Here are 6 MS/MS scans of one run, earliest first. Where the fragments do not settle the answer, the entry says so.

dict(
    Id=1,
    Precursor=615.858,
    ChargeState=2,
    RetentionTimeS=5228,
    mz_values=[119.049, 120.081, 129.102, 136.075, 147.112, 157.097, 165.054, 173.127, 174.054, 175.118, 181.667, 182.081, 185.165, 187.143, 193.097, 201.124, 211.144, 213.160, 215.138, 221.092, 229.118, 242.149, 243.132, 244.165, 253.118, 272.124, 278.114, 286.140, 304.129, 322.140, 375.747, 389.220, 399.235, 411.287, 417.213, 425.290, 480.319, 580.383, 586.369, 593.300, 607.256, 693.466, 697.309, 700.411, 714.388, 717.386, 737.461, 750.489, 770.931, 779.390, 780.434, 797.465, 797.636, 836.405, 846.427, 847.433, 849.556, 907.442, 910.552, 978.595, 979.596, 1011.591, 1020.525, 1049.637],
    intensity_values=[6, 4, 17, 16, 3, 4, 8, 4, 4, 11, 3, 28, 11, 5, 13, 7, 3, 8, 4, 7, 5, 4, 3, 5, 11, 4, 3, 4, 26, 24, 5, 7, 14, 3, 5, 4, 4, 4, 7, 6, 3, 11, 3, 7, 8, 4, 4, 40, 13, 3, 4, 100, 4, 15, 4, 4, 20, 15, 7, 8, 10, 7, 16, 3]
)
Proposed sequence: AGIKPIIGVEAY
ID confidence: 0.99
Assignments:
136.08,immonium Y
182.08,y1
242.15,b3
253.12,y2
286.14,internal-GVE
375.75,b8 2+
480.32,internal-PIIGV
580.38,b6
693.47,b7
750.49,b8
849.56,b9
978.60,b10
979.60,b10 isotope
1049.64,b11

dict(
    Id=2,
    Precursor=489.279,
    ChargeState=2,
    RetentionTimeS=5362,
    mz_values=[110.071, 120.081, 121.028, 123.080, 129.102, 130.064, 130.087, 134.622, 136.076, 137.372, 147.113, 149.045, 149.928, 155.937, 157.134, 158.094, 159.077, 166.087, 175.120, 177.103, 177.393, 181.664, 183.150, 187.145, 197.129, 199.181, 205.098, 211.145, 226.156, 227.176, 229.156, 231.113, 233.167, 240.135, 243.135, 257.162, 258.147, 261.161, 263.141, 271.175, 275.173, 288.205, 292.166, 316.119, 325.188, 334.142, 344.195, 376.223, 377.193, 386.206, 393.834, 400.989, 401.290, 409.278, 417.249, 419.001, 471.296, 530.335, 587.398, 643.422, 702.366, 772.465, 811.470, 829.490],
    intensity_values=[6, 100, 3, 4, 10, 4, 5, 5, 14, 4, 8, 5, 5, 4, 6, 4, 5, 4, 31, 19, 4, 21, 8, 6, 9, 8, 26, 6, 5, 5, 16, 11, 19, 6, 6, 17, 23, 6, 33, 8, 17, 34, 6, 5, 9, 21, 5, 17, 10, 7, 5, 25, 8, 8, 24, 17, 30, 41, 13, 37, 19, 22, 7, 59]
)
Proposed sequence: MTTLEILR at M+1
ID confidence: 0.99
Assignments:
158.09,y1-NH3
175.12,y1
205.10,a2
257.16,y4-NH3 2+
271.18,y2-NH3
288.21,y2
334.14,b3
401.29,y3
530.34,y4
643.42,y5

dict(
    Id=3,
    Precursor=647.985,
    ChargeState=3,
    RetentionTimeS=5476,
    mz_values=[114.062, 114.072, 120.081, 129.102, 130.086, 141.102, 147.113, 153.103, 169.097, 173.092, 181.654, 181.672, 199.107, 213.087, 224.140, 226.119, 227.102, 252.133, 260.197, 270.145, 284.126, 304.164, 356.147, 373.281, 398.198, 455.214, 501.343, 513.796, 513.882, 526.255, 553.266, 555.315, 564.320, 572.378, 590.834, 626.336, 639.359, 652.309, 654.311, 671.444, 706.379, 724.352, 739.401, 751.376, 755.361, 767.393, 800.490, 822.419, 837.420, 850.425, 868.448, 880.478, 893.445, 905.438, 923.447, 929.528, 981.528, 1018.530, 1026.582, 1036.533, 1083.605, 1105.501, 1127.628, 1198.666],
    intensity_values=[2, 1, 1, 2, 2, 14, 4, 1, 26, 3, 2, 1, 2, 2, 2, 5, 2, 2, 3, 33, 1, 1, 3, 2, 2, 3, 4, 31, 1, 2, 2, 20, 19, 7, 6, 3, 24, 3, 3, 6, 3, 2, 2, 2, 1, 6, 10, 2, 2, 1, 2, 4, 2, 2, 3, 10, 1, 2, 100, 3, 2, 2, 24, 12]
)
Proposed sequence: HIFLDPNPDAAVSW[Trp->Kynurenin]AER
ID confidence: 0.40
Assignments:
120.08,immonium F
304.16,y2
553.27,y10 2+
626.34,b5
652.31,y5
751.38,y6
822.42,y7
837.42,b7
893.45,y8

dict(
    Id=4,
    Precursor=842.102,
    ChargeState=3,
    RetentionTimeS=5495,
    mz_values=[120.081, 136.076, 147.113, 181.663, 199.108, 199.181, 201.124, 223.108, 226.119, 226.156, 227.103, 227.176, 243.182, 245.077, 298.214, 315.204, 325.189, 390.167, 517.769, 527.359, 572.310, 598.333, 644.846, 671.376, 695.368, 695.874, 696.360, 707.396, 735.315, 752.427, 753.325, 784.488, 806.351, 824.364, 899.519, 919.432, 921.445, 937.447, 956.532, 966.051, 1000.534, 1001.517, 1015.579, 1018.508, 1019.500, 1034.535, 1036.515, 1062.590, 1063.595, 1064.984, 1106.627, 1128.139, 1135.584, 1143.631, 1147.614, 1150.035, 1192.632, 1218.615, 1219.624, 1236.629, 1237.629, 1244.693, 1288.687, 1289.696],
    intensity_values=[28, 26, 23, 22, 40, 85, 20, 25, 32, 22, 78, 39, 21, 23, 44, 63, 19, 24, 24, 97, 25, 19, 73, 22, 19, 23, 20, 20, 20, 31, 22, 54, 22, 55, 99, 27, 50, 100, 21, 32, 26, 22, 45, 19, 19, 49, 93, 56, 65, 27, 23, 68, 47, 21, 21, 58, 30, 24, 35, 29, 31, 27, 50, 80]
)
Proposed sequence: EAASDAHAALVVTPEYN[Deamidated]GSIPAVIK
ID confidence: 0.90
Assignments:
136.08,immonium Y
147.11,y1
390.17,internal-PEY
527.36,y5
644.85,y12 2+
695.37,y13 2+
695.87,y13 2+ isotope
735.32,b8-H2O
753.33,b8
784.49,y8
806.35,b9-H2O
824.36,b9
899.52,y9
919.43,b10-H2O
937.45,b10
1018.51,b11-H2O
1036.52,b11
1062.59,y10
1063.60,y10 isotope
1135.58,b12
1218.62,b13-H2O
1219.62,b13-H2O isotope
1236.63,b13
1237.63,b13 isotope
1288.69,y12

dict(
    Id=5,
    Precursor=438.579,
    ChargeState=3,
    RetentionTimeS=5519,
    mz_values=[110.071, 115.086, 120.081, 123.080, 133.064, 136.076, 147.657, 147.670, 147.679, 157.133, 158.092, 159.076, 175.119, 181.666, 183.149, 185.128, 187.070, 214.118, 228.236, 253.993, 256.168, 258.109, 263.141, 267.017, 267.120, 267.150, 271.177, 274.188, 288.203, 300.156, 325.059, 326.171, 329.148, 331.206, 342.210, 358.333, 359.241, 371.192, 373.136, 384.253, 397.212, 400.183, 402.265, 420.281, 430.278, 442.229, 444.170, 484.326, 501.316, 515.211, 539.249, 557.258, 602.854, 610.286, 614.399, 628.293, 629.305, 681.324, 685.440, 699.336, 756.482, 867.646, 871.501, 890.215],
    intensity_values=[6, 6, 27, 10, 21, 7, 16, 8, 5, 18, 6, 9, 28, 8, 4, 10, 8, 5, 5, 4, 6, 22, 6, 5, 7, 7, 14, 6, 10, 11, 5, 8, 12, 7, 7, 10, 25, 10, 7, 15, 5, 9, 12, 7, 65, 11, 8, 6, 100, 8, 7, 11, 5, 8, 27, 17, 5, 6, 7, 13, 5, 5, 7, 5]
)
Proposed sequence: LADAADAALAAALR at M+1
ID confidence: 0.99
Assignments:
157.13,a2
158.09,y1-NH3
159.08,internal-AD-CO
175.12,y1
185.13,b2
187.07,internal-AD
214.12,internal-AAA
256.17,internal-AAL
258.11,internal-ADA
271.18,y2-NH3
288.20,y2
300.16,b3
329.15,internal-ADAA
342.21,y3-NH3
359.24,y3
371.19,b4
373.14,internal-DAAD
430.28,y4
442.23,b5
501.32,y5
539.25,b6-H2O
557.26,b6
610.29,b7-H2O
614.40,y6
628.29,b7
681.32,b8-H2O
685.44,y7
699.34,b8
756.48,y8
871.50,y9

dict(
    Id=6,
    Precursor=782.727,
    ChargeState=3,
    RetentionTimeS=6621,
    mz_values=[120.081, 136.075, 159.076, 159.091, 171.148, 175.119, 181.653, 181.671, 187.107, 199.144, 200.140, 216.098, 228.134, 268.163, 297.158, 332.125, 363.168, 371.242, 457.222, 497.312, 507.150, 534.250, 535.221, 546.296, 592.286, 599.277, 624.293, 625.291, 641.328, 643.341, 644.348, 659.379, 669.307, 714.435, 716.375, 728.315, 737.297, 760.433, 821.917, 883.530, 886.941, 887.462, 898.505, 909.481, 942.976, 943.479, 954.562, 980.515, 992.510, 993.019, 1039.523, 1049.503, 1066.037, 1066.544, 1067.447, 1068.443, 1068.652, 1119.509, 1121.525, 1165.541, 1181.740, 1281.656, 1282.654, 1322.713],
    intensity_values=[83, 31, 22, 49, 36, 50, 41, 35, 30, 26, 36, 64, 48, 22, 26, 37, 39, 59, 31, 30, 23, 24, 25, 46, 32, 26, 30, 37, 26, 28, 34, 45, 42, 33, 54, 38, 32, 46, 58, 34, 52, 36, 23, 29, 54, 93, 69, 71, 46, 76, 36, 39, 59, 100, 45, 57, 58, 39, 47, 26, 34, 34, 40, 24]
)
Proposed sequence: SQFVIEPLEPGFGYTLGNSLR plus a sodium ion in place of a proton (+21.982 Da), site not determined
ID confidence: 0.90
Assignments:
120.08,immonium F
136.08,immonium Y
175.12,y1
216.10,b2
363.17,b3
546.30,y5
641.33,y12 2+
659.38,y6
760.43,y7
821.92,y15 2+
942.98,y17 2+
943.48,y17 2+ isotope
980.52,y9
992.51,y18 2+
993.02,y18 2+ isotope
1066.04,y19 2+
1066.54,y19 2+ isotope
1281.66,y12
1282.65,y12 isotope

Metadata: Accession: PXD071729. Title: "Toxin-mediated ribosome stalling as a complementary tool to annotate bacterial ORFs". Sample from Mycobacterium tuberculosis H37Rv. For digestion, trypsin was used. The data come from Orbitrap Eclipse.